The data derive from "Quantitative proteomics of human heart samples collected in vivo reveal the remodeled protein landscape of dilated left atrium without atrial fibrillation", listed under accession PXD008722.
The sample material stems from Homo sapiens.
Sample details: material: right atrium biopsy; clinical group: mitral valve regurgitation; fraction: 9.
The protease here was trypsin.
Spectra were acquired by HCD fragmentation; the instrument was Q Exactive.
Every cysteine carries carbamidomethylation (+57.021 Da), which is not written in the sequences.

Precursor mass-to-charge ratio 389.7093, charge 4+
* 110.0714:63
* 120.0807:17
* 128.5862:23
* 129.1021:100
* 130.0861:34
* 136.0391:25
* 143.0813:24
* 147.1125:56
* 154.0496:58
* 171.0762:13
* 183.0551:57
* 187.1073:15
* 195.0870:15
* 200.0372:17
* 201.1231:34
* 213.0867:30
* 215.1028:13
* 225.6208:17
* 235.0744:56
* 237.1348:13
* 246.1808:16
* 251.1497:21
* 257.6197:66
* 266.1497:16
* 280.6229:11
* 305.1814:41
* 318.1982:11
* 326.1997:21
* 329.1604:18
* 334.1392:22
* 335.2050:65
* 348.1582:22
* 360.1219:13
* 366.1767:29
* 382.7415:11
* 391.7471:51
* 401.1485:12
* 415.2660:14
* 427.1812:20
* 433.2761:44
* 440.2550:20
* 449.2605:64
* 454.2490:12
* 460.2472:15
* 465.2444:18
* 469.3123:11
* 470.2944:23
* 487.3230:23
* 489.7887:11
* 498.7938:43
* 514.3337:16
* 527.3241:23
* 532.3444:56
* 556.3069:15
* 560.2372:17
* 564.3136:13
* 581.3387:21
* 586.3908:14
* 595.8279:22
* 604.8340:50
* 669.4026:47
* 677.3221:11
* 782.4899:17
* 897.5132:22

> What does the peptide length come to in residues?
It contains 14 residues.

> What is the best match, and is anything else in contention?
ISM[+15.9949]PDVDLHVKGTK - 0.99

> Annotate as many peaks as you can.
m/z 110.0714: imm. H
m/z 129.1021: y1-H2O
m/z 130.0861: y1-NH3
m/z 147.1125: y1
m/z 187.1073: int DV-CO
m/z 201.1231: b2
m/z 213.0867: int PD
m/z 215.1028: int DV
m/z 235.0744: int SM[+15.9949]
m/z 237.1348: int HV
m/z 251.1497: int LH
m/z 305.1814: y3
m/z 326.1997: y6-H2O^2
m/z 335.2050: y6^2
m/z 348.1582: b3
m/z 360.1219: int M[+15.9949]PD
m/z 366.1767: int DLH
m/z 382.7415: y7-H2O^2
m/z 391.7471: y7^2
m/z 415.2660: y4-H2O
m/z 427.1812: int PDVD
m/z 433.2761: y4
m/z 440.2550: y8-H2O^2
m/z 449.2605: y8^2
m/z 465.2444: int VDLH
m/z 489.7887: y9-H2O^2
m/z 498.7938: y9^2
m/z 514.3337: y5-H2O
m/z 532.3444: y5
m/z 556.3069: y10^2
m/z 560.2372: b5
m/z 595.8279: y11-H2O^2
m/z 604.8340: y11^2
m/z 669.4026: y6
m/z 677.3221: int PDVDLH
m/z 782.4899: y7
m/z 897.5132: y8

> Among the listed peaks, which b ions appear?
b2, b3 and b5.